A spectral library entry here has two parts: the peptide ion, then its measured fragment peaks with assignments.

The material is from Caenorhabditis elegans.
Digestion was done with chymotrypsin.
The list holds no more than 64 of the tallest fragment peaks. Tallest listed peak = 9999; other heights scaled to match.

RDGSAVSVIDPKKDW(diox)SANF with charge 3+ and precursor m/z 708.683
- 159.076|331 int(SA)
- 166.086|548 y1
- 171.113|393 int(AV)
- 181.097|721
- 199.108|563
- 221.092|336
- 226.155|897 int(PK)
- 229.119|775 int(ID)
- 246.077|762
- 246.145|1310
- 263.103|610 y2-NH3
- 274.103|342
- 280.129|772 y2
- 294.182|476
- 328.187|332 int(VID)
- 337.167|505 b7²⁺
- 354.251|388 int(PKK)
- 377.697|543 b8-H2O²⁺
- 427.219|494
- 444.246|898
- 469.279|617 int(DPKK)
- 487.227|1546 b5
- 558.300|628 a6
- 586.296|2218 b6
- 645.333|520 a7
- 655.317|3515 b7-H2O
- 673.328|3171 b7
- 687.347|1589 int(PKKDW(diox))
- 744.403|2341 a8
- 772.396|4008 b8
- 774.380|371 int(PKKDW(diox)S)
- 781.399|410
- 799.409|411
- 802.379|367
- 827.407|691
- 845.416|862
- 857.486|866 a9
- 873.445|748
- 885.478|934 b9
- 899.390|414 y7
- 901.455|2849
- 923.393|397
- 928.522|768
- 941.451|604
- 944.496|1236
- 954.482|737
- 959.460|866
- 972.492|4648
- 983.483|787 b10-NH3
- 1000.508|9999 b10
- 1024.510|356
- 1027.514|425
- 1044.550|799
- 1106.528|535 y9-H2O
- 1124.540|1424 y9
- 1126.568|984
- 1142.596|1650
- 1152.580|2807
- 1170.590|2759
- 1255.681|1190
- 1283.675|742
- 1468.778|454 b14
- 1668.836|406 b15-H2O
- 1686.848|986 b15
Chance of being right: 0.90

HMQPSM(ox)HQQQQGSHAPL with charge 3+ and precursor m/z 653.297
- 169.097|511
- 173.092|564
- 175.119|588
- 193.109|2182
- 201.087|655
- 203.103|552
- 229.155|9999 y2
- 239.150|1122
- 241.112|588 a2
- 244.094|539
- 260.197|1750
- 264.649|648
- 269.107|3894 b2
- 282.700|490
- 300.191|589 y3
- 311.171|497
- 379.155|3794 b3-H2O
- 397.166|1512 b3
- 456.258|630
- 492.285|614
- 515.221|1034
- 522.905|660
- 528.291|1202
- 538.234|589
- 547.901|572
- 593.268|620
- 605.837|2751
- 608.302|691
- 625.262|807 b10²⁺
- 656.349|1744
- 660.380|579
- 673.292|663
- 689.294|1039 b11²⁺
- 717.804|724 b12²⁺
- 728.288|600 b6
- 729.320|983
- 743.812|699
- 759.291|2956
- 761.322|1125 b13²⁺
- 774.410|674
- 789.347|897
- 796.390|661
- 813.422|2605
- 830.353|570
- 846.327|1300
- 882.480|718
- 889.365|1948
- 906.097|514
- 914.482|793
- 917.361|3064
- 957.510|595
- 993.396|629 b8
- 1017.425|1767
- 1045.421|3786
- 1121.464|561 b9
- 1172.515|705
- 1218.495|536
- 1240.647|723
- 1286.591|535
- 1304.647|2115
- 1439.625|1003
- 1503.624|699 b13-H2O
- 1566.700|819
- 1630.703|2457
Chance of being right: 0.99

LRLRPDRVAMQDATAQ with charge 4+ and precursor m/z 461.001
- 147.076|1338 y1
- 150.058|334
- 166.086|371
- 171.113|346 int(VA)
- 173.129|300
- 182.081|380
- 184.060|242
- 188.071|429
- 197.128|292
- 201.087|345 y2-NH3
- 210.025|322
- 218.114|219 y2
- 226.119|297
- 228.134|341
- 239.150|351
- 240.134|730
- 243.134|304
- 253.166|229 b2-NH3
- 295.670|231
- 312.156|246
- 322.187|385
- 359.894|294 b9³⁺
- 376.233|306 b6²⁺
- 403.573|283 b10³⁺
- 451.230|2025
- 451.935|274
- 515.224|269
- 530.286|300
- 532.630|395
- 533.231|352
- 562.350|240
- 566.257|1078
- 582.346|273
- 646.372|227
- 663.274|838
- 676.270|219
- 677.399|264
- 680.300|3642
- 681.891|242
- 691.264|233
- 711.452|1481
- 717.394|654 b12-H2O²⁺
- 751.460|291 b6
- 778.376|257
- 789.933|277
- 793.385|607
- 794.928|419
- 850.405|1593
- 1060.638|1001 b9-NH3
- 1191.679|933 b10-NH3
- 1208.710|386 b10
- 1308.767|559 a11
- 1319.735|268 b11-NH3
- 1336.760|974 b11
- 1379.803|743
- 1409.773|235
- 1417.738|364
- 1434.770|1410 b12-NH3
- 1451.791|9999 b12
- 1494.833|261 a13
- 1505.803|396 b13-NH3
- 1522.826|1737 b13
- 1579.856|384
- 1605.864|3391 b14-H2O
Chance of being right: 0.99

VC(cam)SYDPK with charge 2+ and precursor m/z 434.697
- 101.108|223 immonium K
- 110.071|1032
- 117.102|1225
- 120.081|1847
- 129.102|3215 y1-H2O
- 130.086|451 y1-NH3
- 133.043|488 immonium C(cam)
- 136.076|3105 immonium Y
- 143.118|577
- 147.113|1503 y1
- 157.061|270
- 165.055|205
- 166.086|1162
- 169.097|251
- 178.061|216
- 182.081|243
- 193.097|179
- 195.088|959
- 209.129|239
- 216.134|296
- 220.075|575
- 223.108|565
- 226.155|1703 y2-H2O
- 230.060|175
- 232.112|695 a2
- 243.080|729
- 244.166|9999 y2
- 248.070|1060
- 249.098|244
- 251.103|223
- 256.130|464
- 260.107|975 b2
- 267.109|827
- 279.098|181
- 280.021|170
- 294.181|211
- 306.120|269
- 324.131|758
- 329.128|196 b3-H2O
- 336.131|164
- 340.141|222
- 347.139|226 b3
- 354.141|166
- 358.152|867
- 359.193|278 y3
- 366.131|376 int(SYD)
- 381.214|192
- 393.123|521 int(C(cam)SY-H2O)
- 411.133|363 int(C(cam)SY)
- 411.163|339
- 485.248|400
- 487.194|358
- 492.246|195
- 499.336|265
- 500.248|224
- 508.150|279
- 510.257|197
- 526.161|1224 int(C(cam)SYD)
- 539.259|177
- 609.289|763 y5
- 612.419|320
- 647.316|515
- 704.337|442
- 769.319|631 y6
Chance of being right: 0.99

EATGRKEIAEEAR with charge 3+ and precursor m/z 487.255
- 129.102|4243
- 132.102|585
- 136.076|757
- 155.081|2363
- 158.092|592 y1-NH3
- 161.002|2416
- 173.092|3554 a2
- 173.128|524
- 175.119|2279 y1
- 182.081|514
- 183.076|1119 b2-H2O
- 197.103|654
- 201.087|1521 b2
- 215.139|498
- 219.134|728
- 221.006|2158
- 225.098|1640
- 229.130|782 y2-NH3
- 246.156|4865 y2
- 279.134|682
- 284.124|502 b3-H2O
- 314.992|7792
- 322.179|525 b6²⁺
- 342.225|1052 int(GRK)
- 375.199|3037 y3
- 408.979|1337
- 417.246|520
- 430.730|597
- 443.272|671 int(TGRK)
- 444.576|518
- 497.247|1005 b5-H2O
- 504.242|5522 y4
- 514.273|897
- 575.279|9999 y5
- 625.343|1972 b6-H2O
- 634.388|517
- 645.357|551
- 688.363|3293 y6
- 695.359|829
- 726.391|2761
- 733.457|1872
- 736.374|2673
- 747.455|517
- 748.364|2705
- 754.384|6157 b7-H2O
- 772.395|496 b7
- 817.406|1072 y7
- 821.463|653
- 843.348|544
- 844.450|1141
- 846.540|803
- 867.469|646 b8-H2O
- 885.478|604 b8
- 910.511|869
- 945.500|771 y8
- 1014.521|667
- 1085.559|583 b10
- 1158.624|2903 y10
- 1231.727|705
- 1258.707|2795
- 1259.671|8080 y11
- 1330.708|3061 y12
- 1423.732|865
- 1441.741|2925
Chance of being right: 0.99